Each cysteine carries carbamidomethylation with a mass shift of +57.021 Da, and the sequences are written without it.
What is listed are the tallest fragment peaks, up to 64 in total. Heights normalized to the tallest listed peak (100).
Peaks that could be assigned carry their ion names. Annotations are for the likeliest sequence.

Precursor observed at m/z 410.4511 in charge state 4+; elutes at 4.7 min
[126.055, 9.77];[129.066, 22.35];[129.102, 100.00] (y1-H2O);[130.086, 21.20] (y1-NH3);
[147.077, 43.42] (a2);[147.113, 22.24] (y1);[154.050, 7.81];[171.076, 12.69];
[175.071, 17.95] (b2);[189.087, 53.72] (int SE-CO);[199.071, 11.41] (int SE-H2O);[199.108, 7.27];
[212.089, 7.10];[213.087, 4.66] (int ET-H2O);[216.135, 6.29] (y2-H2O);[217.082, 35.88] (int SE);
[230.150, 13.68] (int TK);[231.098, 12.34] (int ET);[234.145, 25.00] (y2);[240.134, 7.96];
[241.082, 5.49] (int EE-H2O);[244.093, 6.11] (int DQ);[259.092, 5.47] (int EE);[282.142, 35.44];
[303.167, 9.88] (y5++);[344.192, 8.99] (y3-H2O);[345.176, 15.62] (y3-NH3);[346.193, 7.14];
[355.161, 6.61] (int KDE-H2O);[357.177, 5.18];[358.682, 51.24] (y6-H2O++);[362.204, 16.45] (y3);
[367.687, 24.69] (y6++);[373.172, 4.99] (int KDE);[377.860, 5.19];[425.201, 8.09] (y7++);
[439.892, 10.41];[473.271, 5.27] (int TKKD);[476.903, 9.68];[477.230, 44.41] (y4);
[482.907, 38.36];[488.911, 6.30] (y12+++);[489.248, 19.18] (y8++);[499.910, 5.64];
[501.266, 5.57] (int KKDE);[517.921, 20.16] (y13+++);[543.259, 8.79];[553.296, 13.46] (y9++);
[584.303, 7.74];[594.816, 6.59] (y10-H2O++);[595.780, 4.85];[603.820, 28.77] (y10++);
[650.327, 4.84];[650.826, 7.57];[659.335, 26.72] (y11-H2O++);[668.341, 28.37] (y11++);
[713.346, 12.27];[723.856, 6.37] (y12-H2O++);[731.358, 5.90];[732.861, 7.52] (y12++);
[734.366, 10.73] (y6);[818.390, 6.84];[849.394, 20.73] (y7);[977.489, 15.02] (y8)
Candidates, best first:
1. SSEETKKDEKDQSK - 99%
Chemical formula: C65H111N19O30; Calculated mass: 1637.7744 Da; Mass error: +0.5 ppm; Bonds covered: 13 of 13; Precursor neutral mass: 1637.775 Da; Order not fixed by the main ion series: none

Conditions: Material from Homo sapiens was analysed. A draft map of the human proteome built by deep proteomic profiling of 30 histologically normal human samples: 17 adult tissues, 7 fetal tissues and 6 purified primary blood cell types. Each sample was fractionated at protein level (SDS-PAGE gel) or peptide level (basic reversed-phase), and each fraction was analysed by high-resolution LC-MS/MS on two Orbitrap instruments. Recorded for this sample: clinical group: histologically normal; time: adult; material: B cells; extract: SDS-PAGE gel protein fractionation; method: gel fractionation, LTQ Orbitrap Elite; fraction: 09. Digestion enzyme: trypsin. Note that fragmentation was by HCD.